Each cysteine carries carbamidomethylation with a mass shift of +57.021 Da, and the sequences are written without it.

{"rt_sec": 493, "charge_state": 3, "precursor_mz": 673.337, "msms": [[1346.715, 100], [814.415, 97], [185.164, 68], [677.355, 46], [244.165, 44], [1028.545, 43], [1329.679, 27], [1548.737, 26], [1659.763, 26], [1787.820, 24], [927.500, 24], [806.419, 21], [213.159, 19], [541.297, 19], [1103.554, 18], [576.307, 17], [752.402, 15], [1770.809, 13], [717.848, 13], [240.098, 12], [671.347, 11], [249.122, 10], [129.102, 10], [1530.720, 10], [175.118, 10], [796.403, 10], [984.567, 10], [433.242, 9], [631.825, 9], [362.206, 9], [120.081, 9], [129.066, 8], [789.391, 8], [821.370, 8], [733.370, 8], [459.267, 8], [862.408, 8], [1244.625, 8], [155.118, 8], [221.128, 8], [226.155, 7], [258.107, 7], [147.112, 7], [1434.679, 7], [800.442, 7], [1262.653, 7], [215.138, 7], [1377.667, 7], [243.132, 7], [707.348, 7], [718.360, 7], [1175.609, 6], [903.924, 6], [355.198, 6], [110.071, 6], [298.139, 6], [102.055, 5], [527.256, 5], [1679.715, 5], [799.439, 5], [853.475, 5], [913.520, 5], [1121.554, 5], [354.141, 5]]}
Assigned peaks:
814.415,y7
185.164,a2
677.355,y6
1028.545,y9
1548.737,y14
1659.763,y15-NH3
1787.820,y16-H2O
927.500,y8
213.159,b2
576.307,y5
717.848,y13^2+
240.098,internal-EQ-H2O
249.122,internal-FT
1530.720,y14-H2O
175.118,y1
796.403,y7-H2O
631.825,y11^2+
362.206,internal-FTI
120.081,Imm-F
1244.625,y11-H2O
221.128,internal-FT-CO
258.107,internal-EQ
1434.679,y13
1262.653,y11
215.138,internal-TI
1377.667,y12
243.132,internal-IE
1175.609,y10
110.071,Imm-H
102.055,Imm-E
Candidate sequences:
  VIEQNGDSFTIHTNSSLR	99%
Modifications: none; Theoretical neutral mass: 2016.9865 Da; Explained intensity: 56%; Cleavages seen: 12 of 17; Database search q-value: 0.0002; Order taken from the database: V1-I2, E3-Q4, N14-L17

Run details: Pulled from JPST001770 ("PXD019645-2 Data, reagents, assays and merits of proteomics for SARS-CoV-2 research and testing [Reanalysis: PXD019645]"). Protease: trypsin. Instrument for these spectra: Orbitrap Fusion Lumos.